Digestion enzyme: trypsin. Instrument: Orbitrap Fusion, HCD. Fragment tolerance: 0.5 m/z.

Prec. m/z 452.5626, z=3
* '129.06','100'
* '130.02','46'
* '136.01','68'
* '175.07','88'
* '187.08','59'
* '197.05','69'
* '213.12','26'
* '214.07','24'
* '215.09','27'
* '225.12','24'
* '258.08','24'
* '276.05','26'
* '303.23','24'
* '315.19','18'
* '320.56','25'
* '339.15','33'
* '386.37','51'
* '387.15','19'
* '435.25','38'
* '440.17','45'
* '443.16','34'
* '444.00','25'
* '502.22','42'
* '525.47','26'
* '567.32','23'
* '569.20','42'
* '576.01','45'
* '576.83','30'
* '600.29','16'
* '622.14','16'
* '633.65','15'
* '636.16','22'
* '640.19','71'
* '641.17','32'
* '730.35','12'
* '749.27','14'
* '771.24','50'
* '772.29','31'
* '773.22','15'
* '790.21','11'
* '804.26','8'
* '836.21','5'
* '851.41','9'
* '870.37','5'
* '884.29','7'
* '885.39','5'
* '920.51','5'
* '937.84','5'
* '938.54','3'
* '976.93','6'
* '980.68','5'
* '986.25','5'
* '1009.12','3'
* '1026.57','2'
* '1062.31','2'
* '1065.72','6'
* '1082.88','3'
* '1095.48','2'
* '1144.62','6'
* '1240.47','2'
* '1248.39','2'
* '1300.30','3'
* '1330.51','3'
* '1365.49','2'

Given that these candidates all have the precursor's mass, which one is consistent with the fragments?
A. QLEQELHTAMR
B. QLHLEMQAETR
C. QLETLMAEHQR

C. b and y ions matched in the spectrum: 3 for A, 2 for B and 10 for C.

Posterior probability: 99%
Peaks accounted for:
| m/z | ion |
|---|---|
| 175.07 | y1 |
| 225.12 | b2-17 |
| 258.08 | y6(3+) |
| 303.23 | y2 |
| 320.56 | y5(2+) |
| 386.37 | y6(2+) |
| 440.17 | y3 |
| 443.16 | y7(2+) |
| 567.32 | b5-18 |
| 569.20 | y4 |
| 640.19 | y5 |
| 641.17 | y5 iso1 |
| 771.24 | y6 |
| 772.29 | y6 iso1 |
| 884.29 | y7 |
| 885.39 | y7 iso1 |